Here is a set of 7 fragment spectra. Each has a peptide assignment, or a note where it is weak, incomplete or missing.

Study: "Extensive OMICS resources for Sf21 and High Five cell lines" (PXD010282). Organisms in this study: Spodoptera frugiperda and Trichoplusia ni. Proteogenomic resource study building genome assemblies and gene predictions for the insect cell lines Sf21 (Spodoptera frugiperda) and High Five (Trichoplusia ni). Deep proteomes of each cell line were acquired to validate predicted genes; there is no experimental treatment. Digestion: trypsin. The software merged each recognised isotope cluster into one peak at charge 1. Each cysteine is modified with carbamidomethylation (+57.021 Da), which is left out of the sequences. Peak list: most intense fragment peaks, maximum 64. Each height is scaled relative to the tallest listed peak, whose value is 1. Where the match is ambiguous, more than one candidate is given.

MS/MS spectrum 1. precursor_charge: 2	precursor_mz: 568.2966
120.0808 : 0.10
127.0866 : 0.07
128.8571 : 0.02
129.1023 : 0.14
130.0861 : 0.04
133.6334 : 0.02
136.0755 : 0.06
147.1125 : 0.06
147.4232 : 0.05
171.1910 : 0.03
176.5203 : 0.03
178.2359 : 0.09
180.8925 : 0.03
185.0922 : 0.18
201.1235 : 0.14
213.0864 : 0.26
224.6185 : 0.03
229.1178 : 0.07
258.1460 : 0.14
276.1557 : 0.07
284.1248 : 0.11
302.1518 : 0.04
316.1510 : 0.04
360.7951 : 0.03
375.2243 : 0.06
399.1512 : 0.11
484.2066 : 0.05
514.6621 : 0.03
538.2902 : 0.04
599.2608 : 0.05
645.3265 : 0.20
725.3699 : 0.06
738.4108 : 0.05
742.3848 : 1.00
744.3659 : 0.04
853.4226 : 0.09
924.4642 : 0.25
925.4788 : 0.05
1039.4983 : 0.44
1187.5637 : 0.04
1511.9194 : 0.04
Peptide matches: no reliable match

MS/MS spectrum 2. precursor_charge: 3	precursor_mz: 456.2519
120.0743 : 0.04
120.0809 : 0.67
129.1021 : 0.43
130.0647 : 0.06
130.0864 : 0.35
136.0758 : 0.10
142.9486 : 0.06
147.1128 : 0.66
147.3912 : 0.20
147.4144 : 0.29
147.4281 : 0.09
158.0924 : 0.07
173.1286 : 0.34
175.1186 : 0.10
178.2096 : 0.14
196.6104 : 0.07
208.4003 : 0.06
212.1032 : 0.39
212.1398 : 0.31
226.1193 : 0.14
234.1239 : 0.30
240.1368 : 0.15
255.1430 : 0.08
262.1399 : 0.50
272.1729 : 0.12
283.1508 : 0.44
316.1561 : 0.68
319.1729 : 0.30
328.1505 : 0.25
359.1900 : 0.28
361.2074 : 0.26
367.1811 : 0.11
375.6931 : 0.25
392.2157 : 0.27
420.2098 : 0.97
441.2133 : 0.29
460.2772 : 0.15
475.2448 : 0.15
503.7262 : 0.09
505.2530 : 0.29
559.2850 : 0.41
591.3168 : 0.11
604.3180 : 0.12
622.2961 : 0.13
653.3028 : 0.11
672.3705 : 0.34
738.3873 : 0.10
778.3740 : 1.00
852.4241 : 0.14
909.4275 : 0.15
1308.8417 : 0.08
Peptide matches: unassigned

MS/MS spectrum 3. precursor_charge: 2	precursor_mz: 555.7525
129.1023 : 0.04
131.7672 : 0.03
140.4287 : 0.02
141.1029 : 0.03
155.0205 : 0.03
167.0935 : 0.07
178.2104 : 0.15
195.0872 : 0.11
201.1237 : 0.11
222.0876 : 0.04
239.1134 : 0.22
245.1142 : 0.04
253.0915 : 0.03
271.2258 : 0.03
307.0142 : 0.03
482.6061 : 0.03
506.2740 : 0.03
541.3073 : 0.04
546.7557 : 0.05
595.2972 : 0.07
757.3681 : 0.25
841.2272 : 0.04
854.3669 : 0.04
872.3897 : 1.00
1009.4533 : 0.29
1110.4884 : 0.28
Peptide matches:
- THDSGFGSFR: 75%
- none of these: 25%
Annotated peaks:
129.1023 : 0.04 "n/a"
131.7672 : 0.03 "n/a"
140.4287 : 0.02 "n/a"
141.1029 : 0.03 "n/a"
155.0205 : 0.03 "n/a"
167.0935 : 0.07 "n/a"
178.2104 : 0.15 "n/a"
195.0872 : 0.11 "n/a"
201.1237 : 0.11 "n/a"
222.0876 : 0.04 "n/a"
239.1134 : 0.22 "b2"
245.1142 : 0.04 "n/a"
253.0915 : 0.03 "internal HD"
271.2258 : 0.03 "n/a"
307.0142 : 0.03 "n/a"
482.6061 : 0.03 "n/a"
506.2740 : 0.03 "n/a"
541.3073 : 0.04 "n/a"
546.7557 : 0.05 "parent-H2O++"
595.2972 : 0.07 "y5-H2O"
757.3681 : 0.25 "y7"
841.2272 : 0.04 "n/a"
854.3669 : 0.04 "y8-H2O"
872.3897 : 1.00 "y8"
1009.4533 : 0.29 "y9"
1110.4884 : 0.28 "n/a"

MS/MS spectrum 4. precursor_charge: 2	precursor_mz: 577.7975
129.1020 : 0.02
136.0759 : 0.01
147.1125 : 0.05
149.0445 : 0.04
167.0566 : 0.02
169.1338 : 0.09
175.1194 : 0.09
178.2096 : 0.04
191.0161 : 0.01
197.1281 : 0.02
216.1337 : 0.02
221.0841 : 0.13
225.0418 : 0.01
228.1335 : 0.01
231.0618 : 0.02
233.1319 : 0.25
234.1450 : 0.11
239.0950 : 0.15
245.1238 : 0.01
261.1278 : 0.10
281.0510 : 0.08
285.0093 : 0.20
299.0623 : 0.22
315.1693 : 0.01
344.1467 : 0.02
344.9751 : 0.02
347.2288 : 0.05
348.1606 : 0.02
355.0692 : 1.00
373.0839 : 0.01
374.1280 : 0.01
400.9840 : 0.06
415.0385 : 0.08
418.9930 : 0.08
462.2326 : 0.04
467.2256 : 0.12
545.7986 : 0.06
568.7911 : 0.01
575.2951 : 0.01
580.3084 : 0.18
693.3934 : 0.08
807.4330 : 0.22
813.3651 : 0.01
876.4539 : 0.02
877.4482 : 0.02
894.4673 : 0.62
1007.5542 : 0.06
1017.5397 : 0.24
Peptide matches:
- M[Oxidation]ISNIKSMSK: 95%
Annotated peaks:
129.1020 : 0.02 "y1-H2O"
136.0759 : 0.01 "n/a"
147.1125 : 0.05 "y1"
149.0445 : 0.04 "n/a"
167.0566 : 0.02 "n/a"
169.1338 : 0.09 "n/a"
175.1194 : 0.09 "n/a"
178.2096 : 0.04 "n/a"
191.0161 : 0.01 "n/a"
197.1281 : 0.02 "b2-CH4SO"
216.1337 : 0.02 "y2-H2O"
221.0841 : 0.13 "n/a"
225.0418 : 0.01 "n/a"
228.1335 : 0.01 "n/a"
231.0618 : 0.02 "n/a"
233.1319 : 0.25 "a2"
234.1450 : 0.11 "y2"
239.0950 : 0.15 "n/a"
245.1238 : 0.01 "n/a"
261.1278 : 0.10 "b2"
281.0510 : 0.08 "n/a"
285.0093 : 0.20 "n/a"
299.0623 : 0.22 "n/a"
315.1693 : 0.01 "n/a"
344.1467 : 0.02 "n/a"
344.9751 : 0.02 "n/a"
347.2288 : 0.05 "n/a"
348.1606 : 0.02 "b3"
355.0692 : 1.00 "n/a"
373.0839 : 0.01 "n/a"
374.1280 : 0.01 "n/a"
400.9840 : 0.06 "n/a"
415.0385 : 0.08 "n/a"
418.9930 : 0.08 "n/a"
462.2326 : 0.04 "n/a"
467.2256 : 0.12 "n/a"
545.7986 : 0.06 "parent-CH4SO++"
568.7911 : 0.01 "parent-H2O++"
575.2951 : 0.01 "b5"
580.3084 : 0.18 "y5"
693.3934 : 0.08 "y6"
807.4330 : 0.22 "y7"
813.3651 : 0.01 "n/a"
876.4539 : 0.02 "y8-H2O"
877.4482 : 0.02 "y8-NH3"
894.4673 : 0.62 "y8"
1007.5542 : 0.06 "y9"
1017.5397 : 0.24 "n/a"

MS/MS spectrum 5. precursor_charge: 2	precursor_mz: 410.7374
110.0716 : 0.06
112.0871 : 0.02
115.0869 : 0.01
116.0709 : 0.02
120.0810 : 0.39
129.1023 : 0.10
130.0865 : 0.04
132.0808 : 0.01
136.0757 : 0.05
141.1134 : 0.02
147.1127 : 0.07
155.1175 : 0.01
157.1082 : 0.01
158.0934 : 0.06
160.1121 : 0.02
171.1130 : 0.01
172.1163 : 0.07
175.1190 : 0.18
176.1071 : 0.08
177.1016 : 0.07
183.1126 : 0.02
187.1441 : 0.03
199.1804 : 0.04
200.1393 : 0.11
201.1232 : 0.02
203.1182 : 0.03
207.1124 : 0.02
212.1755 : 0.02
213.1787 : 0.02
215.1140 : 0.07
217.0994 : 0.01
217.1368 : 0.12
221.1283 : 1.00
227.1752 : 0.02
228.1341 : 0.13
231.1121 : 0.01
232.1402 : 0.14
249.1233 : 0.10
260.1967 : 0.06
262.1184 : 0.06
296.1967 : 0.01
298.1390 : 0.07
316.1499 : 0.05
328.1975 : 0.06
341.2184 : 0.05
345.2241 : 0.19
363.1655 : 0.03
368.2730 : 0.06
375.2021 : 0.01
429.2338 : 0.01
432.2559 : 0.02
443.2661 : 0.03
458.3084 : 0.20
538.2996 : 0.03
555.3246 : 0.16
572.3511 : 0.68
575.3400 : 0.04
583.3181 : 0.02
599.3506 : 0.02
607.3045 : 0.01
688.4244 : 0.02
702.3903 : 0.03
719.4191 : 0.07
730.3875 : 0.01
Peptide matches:
- TFNLIGR: 95%
Annotated peaks:
110.0716 : 0.06 "n/a"
112.0871 : 0.02 "R-NH3 immonium"
115.0869 : 0.01 "n/a"
116.0709 : 0.02 "n/a"
120.0810 : 0.39 "F immonium"
129.1023 : 0.10 "n/a"
130.0865 : 0.04 "n/a"
132.0808 : 0.01 "n/a"
136.0757 : 0.05 "n/a"
141.1134 : 0.02 "n/a"
147.1127 : 0.07 "n/a"
155.1175 : 0.01 "n/a"
157.1082 : 0.01 "y1-H2O"
158.0934 : 0.06 "y1-NH3"
160.1121 : 0.02 "n/a"
171.1130 : 0.01 "internal IG"
172.1163 : 0.07 "n/a"
175.1190 : 0.18 "y1"
176.1071 : 0.08 "n/a"
177.1016 : 0.07 "n/a"
183.1126 : 0.02 "n/a"
187.1441 : 0.03 "n/a"
199.1804 : 0.04 "internal LI-CO"
200.1393 : 0.11 "internal NL-CO"
201.1232 : 0.02 "n/a"
203.1182 : 0.03 "n/a"
207.1124 : 0.02 "n/a"
212.1755 : 0.02 "n/a"
213.1787 : 0.02 "n/a"
215.1140 : 0.07 "y2-NH3"
217.0994 : 0.01 "n/a"
217.1368 : 0.12 "n/a"
221.1283 : 1.00 "a2"
227.1752 : 0.02 "internal LI"
228.1341 : 0.13 "internal NL"
231.1121 : 0.01 "b2-H2O"
232.1402 : 0.14 "y2"
249.1233 : 0.10 "b2"
260.1967 : 0.06 "n/a"
262.1184 : 0.06 "internal FN"
296.1967 : 0.01 "n/a"
298.1390 : 0.07 "n/a"
316.1499 : 0.05 "n/a"
328.1975 : 0.06 "y3-NH3"
341.2184 : 0.05 "internal NLI"
345.2241 : 0.19 "y3"
363.1655 : 0.03 "b3"
368.2730 : 0.06 "n/a"
375.2021 : 0.01 "internal FNL"
429.2338 : 0.01 "n/a"
432.2559 : 0.02 "n/a"
443.2661 : 0.03 "n/a"
458.3084 : 0.20 "y4"
538.2996 : 0.03 "n/a"
555.3246 : 0.16 "y5-NH3"
572.3511 : 0.68 "y5"
575.3400 : 0.04 "n/a"
583.3181 : 0.02 "n/a"
599.3506 : 0.02 "n/a"
607.3045 : 0.01 "n/a"
688.4244 : 0.02 "n/a"
702.3903 : 0.03 "y6-NH3"
719.4191 : 0.07 "y6"
730.3875 : 0.01 "n/a"

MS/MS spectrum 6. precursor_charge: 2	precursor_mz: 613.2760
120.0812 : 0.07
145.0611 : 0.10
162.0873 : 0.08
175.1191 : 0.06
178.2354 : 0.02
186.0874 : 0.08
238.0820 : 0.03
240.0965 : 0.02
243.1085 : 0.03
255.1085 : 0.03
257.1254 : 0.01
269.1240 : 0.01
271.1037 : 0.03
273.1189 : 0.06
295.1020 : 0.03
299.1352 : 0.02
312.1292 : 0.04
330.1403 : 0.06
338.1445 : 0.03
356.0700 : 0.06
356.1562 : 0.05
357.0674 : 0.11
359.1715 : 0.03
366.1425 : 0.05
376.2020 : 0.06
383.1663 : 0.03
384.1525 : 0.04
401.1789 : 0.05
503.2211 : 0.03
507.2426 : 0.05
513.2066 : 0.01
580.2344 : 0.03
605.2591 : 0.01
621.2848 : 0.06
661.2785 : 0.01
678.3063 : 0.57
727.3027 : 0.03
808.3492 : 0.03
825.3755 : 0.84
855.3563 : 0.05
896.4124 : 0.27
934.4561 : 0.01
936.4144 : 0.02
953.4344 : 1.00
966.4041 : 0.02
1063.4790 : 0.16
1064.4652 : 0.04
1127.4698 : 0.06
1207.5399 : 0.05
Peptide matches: none found

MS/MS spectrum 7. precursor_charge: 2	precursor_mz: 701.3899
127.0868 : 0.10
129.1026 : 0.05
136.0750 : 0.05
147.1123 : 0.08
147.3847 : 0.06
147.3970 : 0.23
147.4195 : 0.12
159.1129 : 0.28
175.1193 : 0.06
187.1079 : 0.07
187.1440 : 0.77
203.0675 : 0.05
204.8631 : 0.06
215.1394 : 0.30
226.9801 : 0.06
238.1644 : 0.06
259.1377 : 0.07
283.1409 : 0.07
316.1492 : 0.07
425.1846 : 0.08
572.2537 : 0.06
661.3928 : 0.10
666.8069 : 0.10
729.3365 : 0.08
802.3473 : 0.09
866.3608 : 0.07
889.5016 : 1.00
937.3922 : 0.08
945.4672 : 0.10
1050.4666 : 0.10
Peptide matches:
- TISPNVELYIPR: 35%
- none of these: 65%
Annotated peaks:
127.0868 : 0.10 "n/a"
129.1026 : 0.05 "n/a"
136.0750 : 0.05 "Y immonium"
147.1123 : 0.08 "n/a"
147.3847 : 0.06 "n/a"
147.3970 : 0.23 "n/a"
147.4195 : 0.12 "n/a"
159.1129 : 0.28 "n/a"
175.1193 : 0.06 "y1"
187.1079 : 0.07 "n/a"
187.1440 : 0.77 "a2"
203.0675 : 0.05 "n/a"
204.8631 : 0.06 "n/a"
215.1394 : 0.30 "b2"
226.9801 : 0.06 "n/a"
238.1644 : 0.06 "n/a"
259.1377 : 0.07 "n/a"
283.1409 : 0.07 "n/a"
316.1492 : 0.07 "n/a"
425.1846 : 0.08 "n/a"
572.2537 : 0.06 "n/a"
661.3928 : 0.10 "y5"
666.8069 : 0.10 "n/a"
729.3365 : 0.08 "n/a"
802.3473 : 0.09 "n/a"
866.3608 : 0.07 "n/a"
889.5016 : 1.00 "y7"
937.3922 : 0.08 "n/a"
945.4672 : 0.10 "n/a"
1050.4666 : 0.10 "n/a"